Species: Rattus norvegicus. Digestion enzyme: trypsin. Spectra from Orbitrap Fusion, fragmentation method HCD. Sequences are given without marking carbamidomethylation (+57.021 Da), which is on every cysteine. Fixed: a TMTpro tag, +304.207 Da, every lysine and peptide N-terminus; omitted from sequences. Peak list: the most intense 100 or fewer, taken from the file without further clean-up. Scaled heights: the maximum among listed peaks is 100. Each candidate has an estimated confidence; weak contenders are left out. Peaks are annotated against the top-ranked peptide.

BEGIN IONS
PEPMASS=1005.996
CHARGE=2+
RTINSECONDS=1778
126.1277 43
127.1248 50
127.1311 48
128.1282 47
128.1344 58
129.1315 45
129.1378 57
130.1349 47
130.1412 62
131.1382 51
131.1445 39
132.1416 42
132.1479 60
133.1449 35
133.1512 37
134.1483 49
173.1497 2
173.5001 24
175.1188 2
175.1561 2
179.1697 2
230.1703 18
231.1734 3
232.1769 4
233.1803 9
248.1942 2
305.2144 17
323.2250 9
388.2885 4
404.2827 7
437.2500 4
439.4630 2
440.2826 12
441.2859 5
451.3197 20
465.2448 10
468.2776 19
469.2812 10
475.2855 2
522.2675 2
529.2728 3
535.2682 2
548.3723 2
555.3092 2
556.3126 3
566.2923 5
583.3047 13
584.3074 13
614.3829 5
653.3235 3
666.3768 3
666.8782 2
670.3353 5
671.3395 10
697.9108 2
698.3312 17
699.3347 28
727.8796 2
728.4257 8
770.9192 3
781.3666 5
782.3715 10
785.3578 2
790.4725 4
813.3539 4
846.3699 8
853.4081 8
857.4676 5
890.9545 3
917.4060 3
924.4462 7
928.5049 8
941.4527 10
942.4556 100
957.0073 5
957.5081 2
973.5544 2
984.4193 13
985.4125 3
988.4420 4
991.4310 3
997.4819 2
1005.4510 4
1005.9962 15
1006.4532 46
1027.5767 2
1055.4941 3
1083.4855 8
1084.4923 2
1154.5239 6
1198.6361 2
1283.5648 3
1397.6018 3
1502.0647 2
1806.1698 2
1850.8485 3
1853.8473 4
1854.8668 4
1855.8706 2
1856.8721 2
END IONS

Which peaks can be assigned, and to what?
451.3197 = y1 +K | 614.3829 = y2 +Y | 728.4257 = y3 +N | 857.4676 = y4 +E | 928.5049 = y5 +A | 1027.5767 = y6 +V | 1198.6361 = y8 +GN | 465.2448 = b1 +C | 566.2923 = b2 +T | 653.3235 = b3 +S | 813.3539 = b4 +C | 984.4193 = b6 +GN | 1083.4855 = b7 +V | 1154.5239 = b8 +A | 1283.5648 = b9 +E | 1397.6018 = b10 +N | 437.2500 = a1 | 785.3578 = a4 | 1055.4941 = a7 | 997.4819 = parent-NH3^2 | 1005.9962 = parent^2 | 305.2144 = cleaved tag | 126.1277 = tag reporter | 127.1248 = tag reporter | 127.1311 = tag reporter | 128.1282 = tag reporter | 128.1344 = tag reporter | 129.1315 = tag reporter | 129.1378 = tag reporter | 130.1349 = tag reporter | 130.1412 = tag reporter | 131.1382 = tag reporter | 131.1445 = tag reporter | 132.1416 = tag reporter | 132.1479 = tag reporter | 133.1449 = tag reporter | 133.1512 = tag reporter | 134.1483 = tag reporter | 1084.4923 = b7 13C

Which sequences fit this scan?
CTSCGNVAENYK
Est. probability: 99%

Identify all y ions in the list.
y1, y2, y3, y4, y5, y6 and y8.

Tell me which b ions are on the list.
b1, b2, b3, b4, b6, b7, b8, b9 and b10.

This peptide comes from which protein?
NAD-dependent protein deacylase sirtuin-5, mitochondrial (Sirt5, Q68FX9), residues 166 to 177.

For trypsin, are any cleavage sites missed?
No site was missed.